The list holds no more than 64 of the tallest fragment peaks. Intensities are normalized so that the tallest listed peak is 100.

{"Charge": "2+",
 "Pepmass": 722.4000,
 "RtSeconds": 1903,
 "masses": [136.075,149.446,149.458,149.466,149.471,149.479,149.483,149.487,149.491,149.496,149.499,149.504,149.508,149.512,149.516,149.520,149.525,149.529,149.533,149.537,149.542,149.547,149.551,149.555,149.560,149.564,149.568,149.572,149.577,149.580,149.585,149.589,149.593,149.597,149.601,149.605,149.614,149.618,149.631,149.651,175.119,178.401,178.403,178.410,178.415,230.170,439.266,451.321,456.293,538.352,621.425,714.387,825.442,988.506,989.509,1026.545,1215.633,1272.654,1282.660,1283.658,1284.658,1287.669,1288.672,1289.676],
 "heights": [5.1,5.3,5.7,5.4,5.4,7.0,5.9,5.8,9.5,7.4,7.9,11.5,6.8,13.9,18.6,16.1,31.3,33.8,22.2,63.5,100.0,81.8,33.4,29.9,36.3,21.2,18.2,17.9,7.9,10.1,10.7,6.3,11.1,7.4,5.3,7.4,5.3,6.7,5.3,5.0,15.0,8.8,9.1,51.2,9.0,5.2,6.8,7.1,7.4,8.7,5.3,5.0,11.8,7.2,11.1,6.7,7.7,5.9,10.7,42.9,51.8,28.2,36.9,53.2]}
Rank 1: (tmtpro)-NTSFAYPAIR - highly likely
Elemental formula: C60[13C]7H103N15[15N]2O18
Theoretical neutral mass: 1442.7843 Da
Mass error: +0.8 ppm
Matched intensity: 5%
Bond coverage: 3 of 9
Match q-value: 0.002
Protein's organism: Homo sapiens
Fragment matches:
y1	175.119
y4	456.293
b5	825.442
b6	988.506
y4-NH3	439.266
imm. Y	136.075

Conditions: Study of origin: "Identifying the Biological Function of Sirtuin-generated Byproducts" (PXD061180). Organism of origin: Homo sapiens. Recorded for this sample: strain: HCT116; material: cell lysate; extract: soluble fraction after 48-58 °C heat gradient; multiplexed treatments: water control, O-acetyl-ADP-ribose, ADP-ribose, nicotinamide, NAD, AMP (1 mM each). Proteins were cut into peptides with trypsin. Which instrument and fragmentation? Orbitrap Fusion Lumos and HCD.